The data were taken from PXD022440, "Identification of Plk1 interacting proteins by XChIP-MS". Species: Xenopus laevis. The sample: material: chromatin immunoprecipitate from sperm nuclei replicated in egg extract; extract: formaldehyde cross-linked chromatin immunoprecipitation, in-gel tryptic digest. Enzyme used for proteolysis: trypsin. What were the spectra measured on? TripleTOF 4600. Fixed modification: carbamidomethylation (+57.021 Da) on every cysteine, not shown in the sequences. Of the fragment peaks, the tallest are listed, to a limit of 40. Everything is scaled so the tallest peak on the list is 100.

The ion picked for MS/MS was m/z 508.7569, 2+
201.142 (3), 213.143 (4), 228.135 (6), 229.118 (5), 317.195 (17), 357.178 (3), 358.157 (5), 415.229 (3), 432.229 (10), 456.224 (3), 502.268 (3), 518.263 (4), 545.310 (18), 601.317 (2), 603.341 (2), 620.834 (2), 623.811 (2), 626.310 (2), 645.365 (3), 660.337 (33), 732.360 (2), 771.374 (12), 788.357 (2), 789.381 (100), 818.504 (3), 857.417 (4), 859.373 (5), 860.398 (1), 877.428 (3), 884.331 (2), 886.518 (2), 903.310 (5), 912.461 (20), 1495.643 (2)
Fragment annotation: [(228.135, "b2"), (229.118, "internal DL"), (317.195, "y3"), (357.178, "b3"), (432.229, "y4"), (545.310, "y5"), (660.337, "y6"), (771.374, "y7-18"), (789.381, "y7")]
Peptide matches:
- NIEDLDAAR, high, 99%
Theoretical neutral mass: 1015.4934 Da
Matched intensity: 69%
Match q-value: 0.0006
From protein: Vitellogenin-A1 (LOC108714181, A0A1L8GLM1)
Protein positions: 921-929
Observed mass: 1015.499 Da